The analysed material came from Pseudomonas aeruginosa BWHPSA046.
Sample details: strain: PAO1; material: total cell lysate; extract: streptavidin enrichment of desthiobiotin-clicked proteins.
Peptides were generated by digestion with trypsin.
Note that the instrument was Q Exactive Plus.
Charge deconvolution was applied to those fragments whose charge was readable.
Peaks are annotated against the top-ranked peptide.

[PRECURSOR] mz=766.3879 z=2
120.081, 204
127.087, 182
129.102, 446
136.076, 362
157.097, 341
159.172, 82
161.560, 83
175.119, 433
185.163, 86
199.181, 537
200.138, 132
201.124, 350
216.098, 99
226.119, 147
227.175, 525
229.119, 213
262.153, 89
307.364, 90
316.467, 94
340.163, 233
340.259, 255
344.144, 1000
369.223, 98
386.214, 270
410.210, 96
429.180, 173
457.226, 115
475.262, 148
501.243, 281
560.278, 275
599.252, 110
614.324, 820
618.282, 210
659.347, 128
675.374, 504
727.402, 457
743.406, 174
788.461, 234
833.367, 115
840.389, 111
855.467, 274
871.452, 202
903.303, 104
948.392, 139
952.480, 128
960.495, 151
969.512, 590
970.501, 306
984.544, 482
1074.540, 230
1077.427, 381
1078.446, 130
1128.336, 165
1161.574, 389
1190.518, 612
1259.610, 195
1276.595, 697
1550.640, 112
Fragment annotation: 175.119: y1 +R, 262.153: y2 +S, 475.262: y4 +NV, 675.374: y6 +SL, 788.461: y7 +L, 960.495: y8 +D[Carbamidomethyl], 1074.540: y9 +N, 1161.574: y10 +S, 1276.595: y11 +D, 157.097: b2 +GV, 386.214: y7-NH3^2, 1259.610: y11-NH3, 840.389: b8-NH3, 129.102: a2
What it could be:
* GVVDSND[Carbamidomethyl]LSLNVSR (90%)
Precursor error: -1.7 ppm
Matched intensity: 27%
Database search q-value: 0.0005
Protein's organism: Pseudomonas aeruginosa
Measured neutral mass: 1530.761 Da